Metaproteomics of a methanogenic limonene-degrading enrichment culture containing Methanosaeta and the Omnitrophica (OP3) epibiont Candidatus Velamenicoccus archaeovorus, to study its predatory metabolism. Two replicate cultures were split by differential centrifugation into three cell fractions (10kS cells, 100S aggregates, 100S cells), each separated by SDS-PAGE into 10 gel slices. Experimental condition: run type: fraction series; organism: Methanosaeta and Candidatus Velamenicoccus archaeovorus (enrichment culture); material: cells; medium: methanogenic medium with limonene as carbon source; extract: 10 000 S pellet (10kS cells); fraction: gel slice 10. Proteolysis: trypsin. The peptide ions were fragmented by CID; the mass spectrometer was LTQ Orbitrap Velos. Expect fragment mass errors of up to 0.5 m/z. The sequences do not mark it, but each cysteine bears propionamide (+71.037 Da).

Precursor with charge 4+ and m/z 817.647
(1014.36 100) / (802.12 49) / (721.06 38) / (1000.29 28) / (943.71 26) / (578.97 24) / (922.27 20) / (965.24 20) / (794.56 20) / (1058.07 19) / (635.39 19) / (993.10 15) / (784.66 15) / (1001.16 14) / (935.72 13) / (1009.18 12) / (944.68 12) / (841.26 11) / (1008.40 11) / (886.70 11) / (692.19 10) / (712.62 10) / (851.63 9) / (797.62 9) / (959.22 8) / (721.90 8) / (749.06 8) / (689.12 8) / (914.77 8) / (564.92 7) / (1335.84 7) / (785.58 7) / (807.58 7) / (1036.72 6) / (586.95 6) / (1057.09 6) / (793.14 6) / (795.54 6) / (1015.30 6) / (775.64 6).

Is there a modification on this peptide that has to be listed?
Yes, it is modified: oxidation on M27.

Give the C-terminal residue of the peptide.
K, lysine.

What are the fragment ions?
692.19 y6+, 1014.36 y9+ +AHN, 564.92 y10++ +N, 721.06 y13++ +PQS, 794.56 y14++ +F, 886.70 y16++ +AL, 943.71 y17++ +N, 1000.29 y18++ +I, 807.58 y22+++, 635.39 b11++, 749.06 b13++ +IN, 784.66 b14++ +A, 578.97 y5+ or b10++, 841.26 b15++ or y23+++, 1015.30 y9+ 13C

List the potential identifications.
{"PMFENQTNGHIINALFPQSNAHNIDLM(+15.99)GK": "98%"}

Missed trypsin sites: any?
No missed cleavages.

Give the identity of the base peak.
Ion: y9+. m/z: 1014.36. Corresponds to the last 9 residues (AHNIDLMGK), charge 1+.

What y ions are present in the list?
y6, y9, y10, y13, y14, y16, y17, y18 and y22.

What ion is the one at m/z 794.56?
The ion y14++ accounts for m/z 794.56: the last 14 residues (FPQSNAHNIDLMGK), charge 2+.